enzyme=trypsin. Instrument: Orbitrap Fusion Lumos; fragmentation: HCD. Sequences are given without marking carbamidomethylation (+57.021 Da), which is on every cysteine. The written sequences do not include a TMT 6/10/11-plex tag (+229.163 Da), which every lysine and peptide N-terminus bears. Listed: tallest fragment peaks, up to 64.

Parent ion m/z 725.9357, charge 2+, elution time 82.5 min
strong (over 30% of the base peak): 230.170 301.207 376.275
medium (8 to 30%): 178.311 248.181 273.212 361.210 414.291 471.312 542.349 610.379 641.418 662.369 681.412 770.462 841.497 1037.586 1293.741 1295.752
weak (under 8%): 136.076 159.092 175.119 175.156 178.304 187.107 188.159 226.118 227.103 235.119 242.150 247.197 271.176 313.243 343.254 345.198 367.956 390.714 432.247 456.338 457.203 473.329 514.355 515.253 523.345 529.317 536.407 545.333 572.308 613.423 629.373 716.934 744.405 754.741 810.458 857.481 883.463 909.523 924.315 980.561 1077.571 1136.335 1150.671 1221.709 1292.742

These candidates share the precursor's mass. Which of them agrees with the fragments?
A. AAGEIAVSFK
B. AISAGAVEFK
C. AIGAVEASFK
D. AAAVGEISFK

Choose C, AIGAVEASFK. Matched ions (b and y): 6 for A, 7 for B, 16 for C and 8 for D.

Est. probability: 99%
Peak identities: 230.17 is tag ion; 376.28 is y1; 301.21 is b1; 542.35 is b4; 770.46 is b6; 273.21 is a1; 414.29 is b2; 471.31 is b3; 610.38 is y3; 641.42 is b5; 681.41 is y4; 1037.59 is y8; 841.50 is b7; 523.35 is y2; 1150.67 is y9; 980.56 is y7; 810.46 is y5; 909.52 is y6; 514.36 is a4; 613.42 is a5; 242.15 is internal-IGA; 716.93 is precursor-H2O++